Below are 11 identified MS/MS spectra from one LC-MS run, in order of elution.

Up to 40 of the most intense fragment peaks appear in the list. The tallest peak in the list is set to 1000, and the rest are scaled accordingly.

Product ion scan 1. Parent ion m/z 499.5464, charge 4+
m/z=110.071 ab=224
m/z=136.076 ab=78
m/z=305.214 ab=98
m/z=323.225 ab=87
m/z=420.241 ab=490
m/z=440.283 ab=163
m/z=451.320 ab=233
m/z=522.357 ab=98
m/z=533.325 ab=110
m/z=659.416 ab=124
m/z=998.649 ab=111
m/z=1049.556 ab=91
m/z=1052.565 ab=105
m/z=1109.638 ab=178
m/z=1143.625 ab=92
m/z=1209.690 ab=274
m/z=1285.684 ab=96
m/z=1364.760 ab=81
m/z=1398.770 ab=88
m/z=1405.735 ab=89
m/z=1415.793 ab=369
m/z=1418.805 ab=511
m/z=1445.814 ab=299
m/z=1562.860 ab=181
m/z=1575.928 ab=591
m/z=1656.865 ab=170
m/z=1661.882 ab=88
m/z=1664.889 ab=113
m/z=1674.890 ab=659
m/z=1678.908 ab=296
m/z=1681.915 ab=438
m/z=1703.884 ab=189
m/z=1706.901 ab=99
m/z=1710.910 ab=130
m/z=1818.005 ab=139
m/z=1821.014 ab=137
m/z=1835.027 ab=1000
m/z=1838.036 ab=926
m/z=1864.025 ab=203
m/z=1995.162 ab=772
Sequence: (tmtpro)-DIPRPSRPASYK(tmtpro)
Chance of being right: 90%
Mods: a TMTpro tag on the N-terminus and a TMTpro tag on K12; Error: +0.3 ppm; Share of listed intensity explained: 31%; Bonds covered: 4 of 11
Fragment ions: 1995.162 -> p; 1575.928 -> y11; 420.241 -> b1; 1445.814 -> y10-17; 1209.690 -> y8; 451.320 -> y1; 1109.638 -> b7-17; 533.325 -> b2; 305.214 -> whole tag; 1364.760 -> b10-17; 136.076 -> Y immonium

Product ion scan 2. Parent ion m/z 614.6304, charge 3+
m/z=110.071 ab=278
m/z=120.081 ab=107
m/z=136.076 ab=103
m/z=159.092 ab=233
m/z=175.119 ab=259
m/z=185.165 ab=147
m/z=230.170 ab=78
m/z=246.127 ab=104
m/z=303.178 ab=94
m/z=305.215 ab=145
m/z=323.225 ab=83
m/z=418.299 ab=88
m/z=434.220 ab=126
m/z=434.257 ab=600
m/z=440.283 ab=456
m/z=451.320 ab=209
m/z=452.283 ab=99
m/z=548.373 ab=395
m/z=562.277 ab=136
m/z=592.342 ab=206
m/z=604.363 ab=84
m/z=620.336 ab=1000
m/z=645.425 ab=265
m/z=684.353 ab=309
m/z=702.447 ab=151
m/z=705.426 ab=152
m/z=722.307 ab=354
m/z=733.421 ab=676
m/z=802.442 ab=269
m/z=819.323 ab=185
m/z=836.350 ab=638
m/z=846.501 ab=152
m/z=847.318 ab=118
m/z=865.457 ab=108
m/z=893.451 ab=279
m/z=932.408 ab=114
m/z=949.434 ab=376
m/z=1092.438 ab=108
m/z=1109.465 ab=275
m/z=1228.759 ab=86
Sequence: (tmtpro)-EWLC(cam)LNC(cam)QMQR
Chance of being right: 99%
Mods: a TMTpro tag on the N-terminus, carbamidomethylation on C4 and carbamidomethylation on C7; Error: -0.7 ppm; Share of listed intensity explained: 63%; Bonds covered: 10 of 10
Fragment ions: 620.336 -> b2; 733.421 -> b3; 836.350 -> y6; 434.257 -> b1; 949.434 -> y7; 722.307 -> y5; 893.451 -> b4; 1109.465 -> y8; 175.119 -> y1; 159.092 -> W immonium; 592.342 -> a2; 819.323 -> y6-17; 705.426 -> a3; 305.215 -> whole tag; 562.277 -> y4; 434.220 -> y3; 932.408 -> y7-17; 865.457 -> a4; 1092.438 -> y8-17; 303.178 -> y2

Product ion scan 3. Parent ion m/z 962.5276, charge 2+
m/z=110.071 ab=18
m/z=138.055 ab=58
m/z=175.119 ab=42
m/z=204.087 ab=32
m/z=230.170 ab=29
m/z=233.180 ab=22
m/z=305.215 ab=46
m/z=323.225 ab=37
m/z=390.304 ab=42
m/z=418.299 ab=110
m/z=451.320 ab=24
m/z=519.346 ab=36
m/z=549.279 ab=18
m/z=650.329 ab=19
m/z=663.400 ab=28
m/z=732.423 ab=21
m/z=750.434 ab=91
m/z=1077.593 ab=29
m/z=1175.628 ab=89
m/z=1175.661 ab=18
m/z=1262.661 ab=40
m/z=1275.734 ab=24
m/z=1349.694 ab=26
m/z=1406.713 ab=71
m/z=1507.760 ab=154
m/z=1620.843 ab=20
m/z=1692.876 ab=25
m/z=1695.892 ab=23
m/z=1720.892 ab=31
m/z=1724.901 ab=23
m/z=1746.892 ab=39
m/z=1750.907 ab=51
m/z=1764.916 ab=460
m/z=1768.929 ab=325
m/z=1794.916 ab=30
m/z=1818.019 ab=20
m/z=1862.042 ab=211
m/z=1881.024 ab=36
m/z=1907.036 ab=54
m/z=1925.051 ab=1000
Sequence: (tmtpro)-LTGSSPTQVVTC(cam)LTR
Chance of being right: 90%
Mods: a TMTpro tag on the N-terminus and carbamidomethylation on C12; Error: -0.7 ppm; Share of listed intensity explained: 14%; Bonds covered: 8 of 14
Fragment ions: 418.299 -> b1; 750.434 -> b5; 305.215 -> whole tag; 390.304 -> a1; 175.119 -> y1; 519.346 -> b2; 663.400 -> b4; 732.423 -> b5-18; 650.329 -> y5; 549.279 -> y4; 1175.661 -> b9

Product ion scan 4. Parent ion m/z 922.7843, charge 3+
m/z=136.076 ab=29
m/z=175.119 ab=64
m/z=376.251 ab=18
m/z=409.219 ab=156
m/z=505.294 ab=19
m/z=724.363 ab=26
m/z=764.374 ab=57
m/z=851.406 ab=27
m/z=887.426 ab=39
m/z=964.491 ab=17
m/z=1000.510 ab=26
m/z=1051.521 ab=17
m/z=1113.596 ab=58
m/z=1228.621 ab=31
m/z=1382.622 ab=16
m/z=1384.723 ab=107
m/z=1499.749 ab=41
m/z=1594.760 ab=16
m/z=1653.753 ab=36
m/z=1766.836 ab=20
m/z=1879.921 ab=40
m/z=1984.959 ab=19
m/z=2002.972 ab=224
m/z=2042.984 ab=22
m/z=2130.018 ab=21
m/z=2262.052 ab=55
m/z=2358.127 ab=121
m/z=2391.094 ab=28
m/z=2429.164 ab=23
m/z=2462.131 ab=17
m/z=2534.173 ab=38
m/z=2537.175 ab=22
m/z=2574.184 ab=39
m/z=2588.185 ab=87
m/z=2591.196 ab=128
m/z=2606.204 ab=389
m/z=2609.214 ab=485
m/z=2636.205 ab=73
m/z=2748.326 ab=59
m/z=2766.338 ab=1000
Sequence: (tmtpro)-AESGDSLSSEDRDLLYSIDAYR
Chance of being right: 99%
Mods: a TMTpro tag on the N-terminus; Error: -0.2 ppm; Share of listed intensity explained: 64%; Bonds covered: 17 of 21
Fragment ions: 2766.338 -> p; 2002.972 -> y17; 409.219 -> y3; 2358.127 -> b19; 1384.723 -> y11; 175.119 -> y1; 1113.596 -> y9; 764.374 -> b5; 2262.052 -> y20; 1499.749 -> y12; 1879.921 -> b15; 887.426 -> y7; 1653.753 -> b13; 1228.621 -> y10; 136.076 -> Y immonium; 2391.094 -> y21; 851.406 -> b6; 1000.510 -> y8; 724.363 -> y6; 2429.164 -> b20; 2042.984 -> b16; 2130.018 -> b17; 1766.836 -> b14; 505.294 -> b2; 1984.959 -> y17-18; 376.251 -> b1; 1051.521 -> b8; 964.491 -> b7; 1382.622 -> b11

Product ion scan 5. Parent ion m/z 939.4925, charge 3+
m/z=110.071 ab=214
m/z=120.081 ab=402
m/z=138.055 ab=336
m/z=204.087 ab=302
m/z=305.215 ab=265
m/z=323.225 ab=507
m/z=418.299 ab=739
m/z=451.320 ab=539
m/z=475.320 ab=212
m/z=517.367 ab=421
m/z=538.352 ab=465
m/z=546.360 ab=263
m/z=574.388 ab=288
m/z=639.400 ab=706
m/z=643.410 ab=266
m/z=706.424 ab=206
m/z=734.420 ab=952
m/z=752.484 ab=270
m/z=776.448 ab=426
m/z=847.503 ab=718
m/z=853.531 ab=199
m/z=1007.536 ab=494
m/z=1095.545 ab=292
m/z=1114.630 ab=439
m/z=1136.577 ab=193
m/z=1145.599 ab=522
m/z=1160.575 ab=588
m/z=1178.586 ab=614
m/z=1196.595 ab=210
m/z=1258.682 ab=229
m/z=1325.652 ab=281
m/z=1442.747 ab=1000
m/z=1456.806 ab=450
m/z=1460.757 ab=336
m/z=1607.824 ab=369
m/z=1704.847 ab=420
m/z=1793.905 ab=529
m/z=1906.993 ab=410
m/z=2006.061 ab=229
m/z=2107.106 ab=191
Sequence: (tmtpro)-AVATEC(cam)GTTFFNVSSSTLTSK(tmtpro)
Chance of being right: 90%
Mods: a TMTpro tag on the N-terminus, carbamidomethylation on C6 and a TMTpro tag on K21; Error: -0.1 ppm; Share of listed intensity explained: 28%; Bonds covered: 9 of 20
Fragment ions: 639.400 -> y3; 451.320 -> y1; 538.352 -> y2; 1456.806 -> y11-18; 1114.630 -> y8; 776.448 -> b5; 120.081 -> F immonium; 752.484 -> y4; 305.215 -> whole tag; 546.360 -> b3; 475.320 -> b2; 853.531 -> y5

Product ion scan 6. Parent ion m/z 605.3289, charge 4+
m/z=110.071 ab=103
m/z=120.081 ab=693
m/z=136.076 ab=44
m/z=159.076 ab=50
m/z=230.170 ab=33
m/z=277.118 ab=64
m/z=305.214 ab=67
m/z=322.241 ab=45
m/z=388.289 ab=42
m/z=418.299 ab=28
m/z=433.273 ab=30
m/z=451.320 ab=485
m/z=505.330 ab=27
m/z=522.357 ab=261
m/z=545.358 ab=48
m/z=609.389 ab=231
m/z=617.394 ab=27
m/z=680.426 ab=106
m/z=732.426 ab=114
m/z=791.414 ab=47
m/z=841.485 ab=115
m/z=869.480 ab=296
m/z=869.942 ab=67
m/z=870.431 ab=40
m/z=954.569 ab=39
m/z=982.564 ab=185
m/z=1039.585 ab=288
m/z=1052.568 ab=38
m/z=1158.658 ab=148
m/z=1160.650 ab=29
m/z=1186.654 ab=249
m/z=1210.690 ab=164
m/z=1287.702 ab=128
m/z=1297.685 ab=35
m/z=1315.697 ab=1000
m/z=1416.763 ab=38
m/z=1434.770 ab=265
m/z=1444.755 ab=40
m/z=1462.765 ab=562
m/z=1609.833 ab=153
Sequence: (tmtpro)-QLADHLGFEFFEASAK(tmtpro)
Chance of being right: 99%
Mods: a TMTpro tag on the N-terminus and a TMTpro tag on K16; Error: -0.5 ppm; Share of listed intensity explained: 91%; Bonds covered: 14 of 15
Fragment ions: 1315.697 -> b9; 120.081 -> F immonium; 1462.765 -> b10; 451.320 -> y1; 869.480 -> b5; 1039.585 -> b7; 1434.770 -> a10; 522.357 -> y2; 1186.654 -> b8; 609.389 -> y3; 982.564 -> b6; 1609.833 -> b11; 1158.658 -> a8; 1287.702 -> a9; 841.485 -> a5; 732.426 -> b4; 680.426 -> y4; 110.071 -> H immonium; 305.214 -> whole tag; 869.942 -> b12^2; 277.118 -> internal-FE; 159.076 -> internal-AS; 1444.755 -> b10-18; 954.569 -> a6; 1297.685 -> b9-18; 433.273 -> b1; 505.330 -> y2-17; 617.394 -> b3

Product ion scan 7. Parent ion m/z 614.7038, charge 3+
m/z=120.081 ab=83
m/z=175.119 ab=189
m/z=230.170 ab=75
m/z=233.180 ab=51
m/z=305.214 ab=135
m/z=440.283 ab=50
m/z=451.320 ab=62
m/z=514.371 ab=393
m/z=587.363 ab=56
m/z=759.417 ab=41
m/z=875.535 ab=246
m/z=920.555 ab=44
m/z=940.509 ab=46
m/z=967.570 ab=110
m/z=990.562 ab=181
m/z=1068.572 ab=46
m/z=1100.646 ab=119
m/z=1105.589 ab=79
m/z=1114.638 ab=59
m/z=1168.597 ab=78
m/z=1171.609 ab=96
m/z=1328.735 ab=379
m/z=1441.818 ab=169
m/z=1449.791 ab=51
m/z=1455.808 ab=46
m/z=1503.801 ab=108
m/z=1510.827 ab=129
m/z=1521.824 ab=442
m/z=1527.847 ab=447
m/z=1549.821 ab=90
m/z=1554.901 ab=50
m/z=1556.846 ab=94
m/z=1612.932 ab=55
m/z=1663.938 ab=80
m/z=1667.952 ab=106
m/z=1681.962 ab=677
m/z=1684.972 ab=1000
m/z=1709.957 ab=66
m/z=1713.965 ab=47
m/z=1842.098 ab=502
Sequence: (tmtpro)-K(tmtpro)DDFVDLLLR
Chance of being right: 99%
Mods: a TMTpro tag on the N-terminus and a TMTpro tag on K1; Error: -0.7 ppm; Share of listed intensity explained: 38%; Bonds covered: 8 of 9
Fragment ions: 1842.098 -> p; 514.371 -> y4; 1328.735 -> b6; 875.535 -> y7; 175.119 -> y1; 990.562 -> y8; 1441.818 -> b7; 305.214 -> whole tag; 967.570 -> b3; 120.081 -> F immonium; 1105.589 -> y9; 1114.638 -> b4; 1554.901 -> b8

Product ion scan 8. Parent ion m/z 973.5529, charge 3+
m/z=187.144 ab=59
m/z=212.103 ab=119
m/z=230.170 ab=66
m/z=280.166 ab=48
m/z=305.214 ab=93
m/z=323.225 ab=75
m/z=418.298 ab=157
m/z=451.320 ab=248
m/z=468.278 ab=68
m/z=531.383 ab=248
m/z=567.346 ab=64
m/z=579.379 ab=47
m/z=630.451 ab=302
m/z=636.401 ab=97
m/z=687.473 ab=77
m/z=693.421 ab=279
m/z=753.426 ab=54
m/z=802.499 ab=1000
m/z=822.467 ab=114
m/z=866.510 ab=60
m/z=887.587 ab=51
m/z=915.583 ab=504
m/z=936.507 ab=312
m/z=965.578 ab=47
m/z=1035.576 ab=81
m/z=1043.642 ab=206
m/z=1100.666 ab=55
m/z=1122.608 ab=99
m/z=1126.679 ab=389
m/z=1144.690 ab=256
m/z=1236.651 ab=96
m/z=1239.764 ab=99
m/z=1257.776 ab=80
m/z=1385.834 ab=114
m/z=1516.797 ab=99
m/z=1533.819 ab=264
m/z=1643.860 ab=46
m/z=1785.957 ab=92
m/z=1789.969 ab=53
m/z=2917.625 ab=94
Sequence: (tmtpro)-LLVGDIQTIQPSLNSVNEGGQK(tmtpro)
Chance of being right: 99%
Mods: a TMTpro tag on the N-terminus and a TMTpro tag on K22; Error: -0.0 ppm; Share of listed intensity explained: 85%; Bonds covered: 19 of 21
Fragment ions: 802.499 -> b5; 915.583 -> b6; 1126.679 -> b8-18; 936.507 -> y6; 630.451 -> b3; 693.421 -> y4; 1533.819 -> y12; 1144.690 -> b8; 451.320 -> y1; 531.383 -> b2; 1043.642 -> b7; 418.298 -> b1; 822.467 -> y5; 1385.834 -> b10; 1239.764 -> b9-18; 1516.797 -> y12-17; 1122.608 -> y8; 636.401 -> y3; 1236.651 -> y9; 305.214 -> whole tag; 1035.576 -> y7; 1257.776 -> b9; 687.473 -> b4; 887.587 -> a6; 579.379 -> y2; 1643.860 -> y13-18

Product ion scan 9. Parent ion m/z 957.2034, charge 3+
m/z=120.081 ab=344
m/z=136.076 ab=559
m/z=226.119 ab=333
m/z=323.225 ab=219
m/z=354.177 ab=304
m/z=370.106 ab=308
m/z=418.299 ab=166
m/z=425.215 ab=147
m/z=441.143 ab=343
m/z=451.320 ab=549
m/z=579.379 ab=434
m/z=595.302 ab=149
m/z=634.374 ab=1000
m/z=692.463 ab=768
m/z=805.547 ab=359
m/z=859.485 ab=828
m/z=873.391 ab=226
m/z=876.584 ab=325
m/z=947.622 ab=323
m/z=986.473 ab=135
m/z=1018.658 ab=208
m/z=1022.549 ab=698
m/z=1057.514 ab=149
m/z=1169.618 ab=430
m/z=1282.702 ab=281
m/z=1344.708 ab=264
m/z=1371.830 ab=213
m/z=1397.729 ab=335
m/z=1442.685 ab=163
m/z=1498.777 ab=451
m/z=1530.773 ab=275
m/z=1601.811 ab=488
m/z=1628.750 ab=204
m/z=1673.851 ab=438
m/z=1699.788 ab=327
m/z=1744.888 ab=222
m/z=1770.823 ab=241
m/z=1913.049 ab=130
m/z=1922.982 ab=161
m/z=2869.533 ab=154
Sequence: (tmtpro)-ITDPQYFLDTPQQAAAILQK(tmtpro)
Chance of being right: 99%
Mods: a TMTpro tag on the N-terminus and a TMTpro tag on K20; Error: +0.0 ppm; Share of listed intensity explained: 68%; Bonds covered: 15 of 19
Fragment ions: 634.374 -> b3; 859.485 -> b5; 692.463 -> y3; 1022.549 -> b6; 136.076 -> Y immonium; 451.320 -> y1; 1498.777 -> b10; 579.379 -> y2; 1169.618 -> b7; 805.547 -> y4; 120.081 -> F immonium; 1397.729 -> b9; 226.119 -> internal-PQ; 876.584 -> y5; 947.622 -> y6; 354.177 -> internal-PQQ; 1282.702 -> b8; 1371.830 -> y10; 1018.658 -> y7; 418.299 -> b1; 1922.982 -> b14; 425.215 -> internal-PQQA

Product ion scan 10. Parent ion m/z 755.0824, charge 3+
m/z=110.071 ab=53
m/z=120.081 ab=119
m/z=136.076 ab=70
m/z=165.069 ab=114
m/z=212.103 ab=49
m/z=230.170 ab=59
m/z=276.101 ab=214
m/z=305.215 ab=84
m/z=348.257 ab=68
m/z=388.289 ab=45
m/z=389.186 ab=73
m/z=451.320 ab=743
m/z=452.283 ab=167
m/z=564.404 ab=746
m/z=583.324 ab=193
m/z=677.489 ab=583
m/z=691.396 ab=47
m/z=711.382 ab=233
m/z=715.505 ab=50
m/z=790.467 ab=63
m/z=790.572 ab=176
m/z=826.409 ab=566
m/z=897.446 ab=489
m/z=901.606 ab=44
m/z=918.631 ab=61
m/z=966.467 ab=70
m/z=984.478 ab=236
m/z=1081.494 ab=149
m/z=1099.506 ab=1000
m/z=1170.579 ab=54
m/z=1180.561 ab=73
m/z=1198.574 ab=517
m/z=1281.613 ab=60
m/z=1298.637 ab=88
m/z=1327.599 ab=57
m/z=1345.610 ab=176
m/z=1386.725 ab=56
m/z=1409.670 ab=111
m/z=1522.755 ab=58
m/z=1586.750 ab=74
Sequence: (tmtpro)-FMQDASDVM(ox)QLLLK(tmtpro)
Chance of being right: 99%
Mods: a TMTpro tag on the N-terminus, oxidation on M9 and a TMTpro tag on K14; Error: +0.2 ppm; Share of listed intensity explained: 90%; Bonds covered: 13 of 13
Fragment ions: 1099.506 -> b7; 564.404 -> y2; 451.320 -> y1; 677.489 -> y3; 826.409 -> b4; 1198.574 -> b8; 897.446 -> b5; 984.478 -> b6; 711.382 -> b3; 276.101 -> internal-M(ox)Q; 583.324 -> b2; 1345.610 -> b9; 790.572 -> y4; 452.283 -> b1; 1081.494 -> b7-18; 120.081 -> F immonium; 1409.670 -> b10-64; 305.215 -> whole tag; 1586.750 -> b11; 389.186 -> internal-M(ox)QL; 1180.561 -> b8-18; 966.467 -> b6-18; 918.631 -> y5; 1281.613 -> b9-64; 1522.755 -> b11-64; 1327.599 -> b9-18; 1170.579 -> a8; 901.606 -> y5-17

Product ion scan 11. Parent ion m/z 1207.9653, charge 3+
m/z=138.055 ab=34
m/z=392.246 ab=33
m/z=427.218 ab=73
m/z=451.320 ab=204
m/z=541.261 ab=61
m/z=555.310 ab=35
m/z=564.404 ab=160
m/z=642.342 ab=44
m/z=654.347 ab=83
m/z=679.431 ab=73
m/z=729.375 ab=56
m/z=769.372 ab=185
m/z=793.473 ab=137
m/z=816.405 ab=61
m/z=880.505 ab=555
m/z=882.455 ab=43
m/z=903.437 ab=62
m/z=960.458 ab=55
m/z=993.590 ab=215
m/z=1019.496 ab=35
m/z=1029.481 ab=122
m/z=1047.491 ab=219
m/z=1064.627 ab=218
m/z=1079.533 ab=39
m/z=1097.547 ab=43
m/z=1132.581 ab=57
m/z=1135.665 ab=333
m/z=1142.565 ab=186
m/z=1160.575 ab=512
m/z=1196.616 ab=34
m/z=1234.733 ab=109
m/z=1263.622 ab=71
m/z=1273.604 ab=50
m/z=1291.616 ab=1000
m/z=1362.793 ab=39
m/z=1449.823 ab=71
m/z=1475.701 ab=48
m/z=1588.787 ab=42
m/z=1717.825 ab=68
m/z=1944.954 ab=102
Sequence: (tmtpro)-SYSSSSGSLMPSLENLDLSQVAAISNDLK(tmtpro)
Chance of being right: 99%
Mods: a TMTpro tag on the N-terminus and a TMTpro tag on K29; Error: +0.0 ppm; Share of listed intensity explained: 93%; Bonds covered: 25 of 28
Fragment ions: 1291.616 -> b10; 880.505 -> y5; 1160.575 -> b9; 1135.665 -> y8; 1047.491 -> b8; 1064.627 -> y7; 993.590 -> y6; 451.320 -> y1; 1142.565 -> b9-18; 564.404 -> y2; 793.473 -> y4; 1029.481 -> b8-18; 1234.733 -> y9; 1944.954 -> b16; 654.347 -> internal-PSLENL; 427.218 -> internal-PSLE; 679.431 -> y3; 1263.622 -> a10; 1449.823 -> y11; 1717.825 -> b14; 903.437 -> b6; 541.261 -> internal-PSLEN; 816.405 -> b5; 1132.581 -> a9; 729.375 -> b4; 960.458 -> b7; 1273.604 -> b10-18; 1475.701 -> b12; 642.342 -> b3; 1588.787 -> b13; 1362.793 -> y10; 1019.496 -> a8; 555.310 -> b2; 392.246 -> b1

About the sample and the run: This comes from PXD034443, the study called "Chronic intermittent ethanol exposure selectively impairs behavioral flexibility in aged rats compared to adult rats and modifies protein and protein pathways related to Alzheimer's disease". The sample material stems from Rattus norvegicus. Sample details: material: hippocampus; time: aged (70 weeks old at start); tmt mix: ethanol gavage and water gavage rats; fraction: 10. Protease used: trypsin. Analysis was carried out on Q Exactive HF.